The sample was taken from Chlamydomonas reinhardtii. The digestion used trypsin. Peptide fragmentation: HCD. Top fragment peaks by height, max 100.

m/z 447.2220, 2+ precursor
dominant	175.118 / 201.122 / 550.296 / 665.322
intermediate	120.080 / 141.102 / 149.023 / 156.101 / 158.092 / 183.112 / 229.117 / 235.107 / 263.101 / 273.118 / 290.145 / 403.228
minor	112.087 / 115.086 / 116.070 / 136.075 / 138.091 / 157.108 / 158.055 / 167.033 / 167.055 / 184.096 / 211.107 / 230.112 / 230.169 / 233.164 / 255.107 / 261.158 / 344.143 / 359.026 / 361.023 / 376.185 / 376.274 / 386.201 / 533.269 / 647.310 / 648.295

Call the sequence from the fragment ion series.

The precursor sits at m/z 447.2220 with charge 2+, so the neutral mass is 892.429 Da.

y series, read from the C-terminus, beginning at water plus a proton (19.018):
y1 175.118: +156.100 = R
y2 290.145: +115.027 = D
y3 403.228: +113.083 = L/I
y4 550.296: +147.068 = F
y5 665.322: +115.026 = D
Whole peptide (MH+) minus the last y ion: 228.11 = a mass that would fit D + L/I, or E + V

b series, reading in from the N-terminus, initial value a proton (1.007):
b2 229.117: +228.110 = a mass that would fit D + L/I, or E + V, or M + P
b3 344.143: +115.026 = D

From these steps alone: [228.110 Da]DFLDR. I and L are not distinguished.

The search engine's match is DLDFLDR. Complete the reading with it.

DL accounts for the 228.110 gap (calc. 228.111).
Whole peptide: calculated 892.429 Da, measured 892.429.

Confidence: 99%
Peak labels: imm. R-NH3 112.087, imm. F 120.080, y1-H2O 157.108, y1-NH3 158.092, y1 175.118, a2 201.122, b2-H2O 211.107, b2 229.117, FL-CO internal 233.164, DF-CO internal 235.107, FL internal 261.158, DF internal 263.101, y2-NH3 273.118, y2 290.145, b3 344.143, LDF internal 376.185, y3-NH3 386.201, y3 403.228, y4-NH3 533.269, y4 550.296, y5-H2O 647.310, y5-NH3 648.295, y5 665.322